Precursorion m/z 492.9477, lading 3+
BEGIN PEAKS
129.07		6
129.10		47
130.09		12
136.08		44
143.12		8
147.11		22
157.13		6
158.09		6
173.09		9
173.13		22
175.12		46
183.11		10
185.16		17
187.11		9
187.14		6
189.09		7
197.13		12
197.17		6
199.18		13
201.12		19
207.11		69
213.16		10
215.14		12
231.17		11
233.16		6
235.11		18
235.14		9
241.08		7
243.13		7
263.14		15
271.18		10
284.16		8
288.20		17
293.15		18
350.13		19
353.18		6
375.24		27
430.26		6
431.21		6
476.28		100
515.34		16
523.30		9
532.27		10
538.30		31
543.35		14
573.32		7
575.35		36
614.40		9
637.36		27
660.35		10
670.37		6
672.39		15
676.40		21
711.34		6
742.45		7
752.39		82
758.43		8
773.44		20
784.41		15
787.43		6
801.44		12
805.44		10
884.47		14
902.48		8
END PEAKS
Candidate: K(me)VSTLEETVTSLR
Probability correct: 55%
Alternatives: KVSTLE(me)ETVTSLR (5%)
Measured neutral mass: 1475.821 Da
Peak labels for the first candidate:
158.09  y1-17
175.12  y1
271.18  y2-17
288.20  y2
375.24  y3
430.26  b4
431.21  internal STLE
476.28  y4
543.35  b5
575.35  y5
672.39  b6
676.40  y6
773.44  a7
784.41  b7-17
787.43  y7-18
801.44  b7
805.44  y7
884.47  b8-18
902.48  b8

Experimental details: The sample was digested using trypsin. The instrument was Orbitrap Fusion Lumos.